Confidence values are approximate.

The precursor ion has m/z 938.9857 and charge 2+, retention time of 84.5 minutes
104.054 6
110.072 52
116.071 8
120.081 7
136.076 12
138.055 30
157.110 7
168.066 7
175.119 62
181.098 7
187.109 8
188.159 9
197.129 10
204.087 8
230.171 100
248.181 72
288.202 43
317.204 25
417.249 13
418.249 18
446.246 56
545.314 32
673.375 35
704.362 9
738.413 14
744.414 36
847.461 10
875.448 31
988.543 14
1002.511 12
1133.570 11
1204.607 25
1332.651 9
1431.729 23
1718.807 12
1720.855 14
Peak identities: [(104.054, "Imm-M"), (157.110, "y1-H2O"), (175.119, "y1"), (230.171, "tag ion"), (288.202, "y2"), (317.204, "b1"), (417.249, "y3"), (418.249, "a2"), (446.246, "b2"), (545.314, "b3"), (673.375, "b4"), (704.362, "y6"), (744.414, "b5"), (847.461, "a6"), (875.448, "b6"), (988.543, "b7"), (1002.511, "y9"), (1133.570, "y10"), (1204.607, "y11"), (1332.651, "y12"), (1431.729, "y13")]
Interpretation: [+229.1629]-SEVQAMLGQSAEELR (very strong)
Molecular formula: C75[13C]4H134N21[15N]O28S | Precursor error: +0.3 ppm | Share of listed intensity explained: 68% | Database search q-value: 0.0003 | Source protein: Apolipoprotein E (NOP53, A0ABI7Y5R7) | Residues: 351-365 | Organism: Felis catus | Neutral mass: 1875.957 Da | Order taken from the database: G8-Q9, S10-E12

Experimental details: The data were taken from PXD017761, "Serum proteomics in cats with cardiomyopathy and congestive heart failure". Species: Felis catus. Recorded for this sample: material: serum. Protein cleavage by trypsin. The mass spectrometer was Q Exactive.